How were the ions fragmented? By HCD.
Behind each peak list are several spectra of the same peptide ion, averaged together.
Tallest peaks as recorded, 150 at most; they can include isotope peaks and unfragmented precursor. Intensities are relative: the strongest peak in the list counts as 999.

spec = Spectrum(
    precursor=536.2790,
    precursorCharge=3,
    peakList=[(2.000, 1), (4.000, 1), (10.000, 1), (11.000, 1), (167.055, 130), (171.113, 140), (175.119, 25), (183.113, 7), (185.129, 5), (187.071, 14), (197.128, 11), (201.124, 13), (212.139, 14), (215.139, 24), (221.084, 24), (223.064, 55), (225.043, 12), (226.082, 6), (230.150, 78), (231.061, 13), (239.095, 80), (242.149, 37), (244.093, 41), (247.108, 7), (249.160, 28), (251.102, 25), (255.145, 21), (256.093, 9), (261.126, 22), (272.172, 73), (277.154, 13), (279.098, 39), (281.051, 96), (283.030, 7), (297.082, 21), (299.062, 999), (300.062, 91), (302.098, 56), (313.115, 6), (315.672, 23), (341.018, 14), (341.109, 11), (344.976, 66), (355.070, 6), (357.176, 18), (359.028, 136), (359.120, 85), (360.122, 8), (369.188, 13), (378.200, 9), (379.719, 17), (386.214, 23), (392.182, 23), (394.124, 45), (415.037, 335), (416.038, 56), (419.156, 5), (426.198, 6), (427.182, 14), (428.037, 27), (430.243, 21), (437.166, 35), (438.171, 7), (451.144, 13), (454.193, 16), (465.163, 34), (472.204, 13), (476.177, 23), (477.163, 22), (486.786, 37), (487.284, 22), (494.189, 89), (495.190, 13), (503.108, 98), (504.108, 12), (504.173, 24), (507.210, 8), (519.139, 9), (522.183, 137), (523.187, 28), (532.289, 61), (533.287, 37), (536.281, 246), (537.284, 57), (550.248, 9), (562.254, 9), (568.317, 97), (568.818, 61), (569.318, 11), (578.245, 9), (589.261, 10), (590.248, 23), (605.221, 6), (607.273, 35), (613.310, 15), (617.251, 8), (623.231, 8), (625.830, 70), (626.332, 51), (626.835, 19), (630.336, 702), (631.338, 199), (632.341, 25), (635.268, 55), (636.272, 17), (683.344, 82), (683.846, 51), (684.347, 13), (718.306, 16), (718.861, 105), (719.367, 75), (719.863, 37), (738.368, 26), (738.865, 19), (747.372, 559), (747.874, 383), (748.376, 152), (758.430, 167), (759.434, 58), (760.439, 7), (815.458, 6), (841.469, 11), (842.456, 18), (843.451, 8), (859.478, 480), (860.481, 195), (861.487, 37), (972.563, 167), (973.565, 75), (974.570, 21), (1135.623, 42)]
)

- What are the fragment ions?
  y5	630.336
y13^2+	747.372
y7	859.478
y13^2+ 13C	747.874
prec^3+	536.281
y5 13C	631.338
y7 13C	860.481
y8	972.563
y6	758.430
y13^2+ 13C2	748.376
b2	171.113
y12^2+	718.861
y9^2+	568.317
internal GADD	359.120
y11^2+	683.344
internal TK	230.150
y8 13C	973.565
y12^2+ 13C	719.367
y2	272.172
y10^2+	625.830
y9^2+ 13C	568.818
y6 13C	759.434
internal ADD	302.098
b6	635.268
y11^2+ 13C	683.846
y10^2+ 13C	626.332
internal DDY	394.124
y9	1135.623
internal GAD	244.093
internal DY	279.098
b3	242.149
y12^2+ 13C2	719.863
y8^2+	486.786
y7 13C2	861.487
a6	607.273
internal ADDY	465.163
internal YI-28	249.160
y13-18^2+	738.368
y5 13C2	632.341
internal DY-28	251.102
y1	175.119
internal IT	215.139
internal DYI	392.182
y5^2+	315.672
y3	386.214
y8^2+ 13C	487.284
y2-17	255.145
y7^2+	430.243
y8 13C2	974.570
y13-18^2+ 13C	738.865
y10^2+ 13C2	626.835
y7-17	842.456
b4	357.176
b6 13C	636.272
y6^2+	379.719
b5-18	454.193
y5-17	613.310
internal AD	187.071
internal TK-18	212.139
b5	472.204
internal DD	231.061
internal YI	277.154
y11^2+ 13C2	684.347
y3-17	369.188
y7-18	841.469
internal IT-18	197.128
y9^2+ 13C2	569.318
internal YIT	378.200
internal DDYI	507.210
b6-18	617.251
y7-17 13C	843.451
internal GADD 13C	360.122
y6 13C2	760.439

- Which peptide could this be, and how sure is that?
  IGADDYITKPFNPR
Confidence: 99%

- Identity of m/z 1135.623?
  The peak at m/z 1135.623 comes from y9, that is, the last 9 residues (YITKPFNPR), charge 1+.

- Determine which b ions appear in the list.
  b2, b3, b4, b5 and b6.

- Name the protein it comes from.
  Aerobic respiration control protein ArcA (arcA, P0A9Q1), residues 95 to 108.

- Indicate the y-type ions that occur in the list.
  y1, y2, y3, y5, y6, y7, y8, y9, y10, y11, y12 and y13.